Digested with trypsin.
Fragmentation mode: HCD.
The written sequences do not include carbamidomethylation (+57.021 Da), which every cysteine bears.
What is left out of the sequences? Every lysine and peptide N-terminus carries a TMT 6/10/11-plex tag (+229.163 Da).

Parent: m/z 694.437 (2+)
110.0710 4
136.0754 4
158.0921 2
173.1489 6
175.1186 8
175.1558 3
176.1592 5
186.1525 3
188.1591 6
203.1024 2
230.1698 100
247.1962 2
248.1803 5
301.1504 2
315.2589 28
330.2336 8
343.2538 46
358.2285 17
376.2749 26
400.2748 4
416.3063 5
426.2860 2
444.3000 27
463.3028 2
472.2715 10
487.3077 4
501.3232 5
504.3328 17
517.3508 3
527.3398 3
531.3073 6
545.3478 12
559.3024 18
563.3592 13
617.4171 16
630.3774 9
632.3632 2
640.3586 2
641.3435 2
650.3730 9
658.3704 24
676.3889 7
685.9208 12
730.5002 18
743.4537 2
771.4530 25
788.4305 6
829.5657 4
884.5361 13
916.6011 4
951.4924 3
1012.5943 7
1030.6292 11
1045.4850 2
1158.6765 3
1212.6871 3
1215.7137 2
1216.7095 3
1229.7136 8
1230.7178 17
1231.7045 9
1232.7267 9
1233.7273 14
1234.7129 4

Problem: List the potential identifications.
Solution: QNSVLLQK
Chance of being right: 0.99

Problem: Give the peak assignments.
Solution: 230.1698 = intact tag; 376.2749 = y1; 771.4530 = b5; 658.3704 = b4; 559.3024 = b3; 730.5002 = y4; 504.3328 = y2; 358.2285 = b1; 617.4171 = y3; 884.5361 = b6; 685.9208 = parent-NH3++; 472.2715 = b2; 630.3774 = a4; 330.2336 = a1; 1012.5943 = b7; 531.3073 = a3; 487.3077 = y2-NH3; 829.5657 = y5; 916.6011 = y6; 301.1504 = int(NSV); 640.3586 = b4-H2O; 641.3435 = b4-NH3

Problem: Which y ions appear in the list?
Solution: y1, y2, y3, y4, y5 and y6.

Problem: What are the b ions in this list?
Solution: b1, b2, b3, b4, b5, b6 and b7.

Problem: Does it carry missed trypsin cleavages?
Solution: No missed cleavages.

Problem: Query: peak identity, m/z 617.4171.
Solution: The peak at m/z 617.4171 belongs to y3, i.e. the last 3 residues (LQK), charge 1+.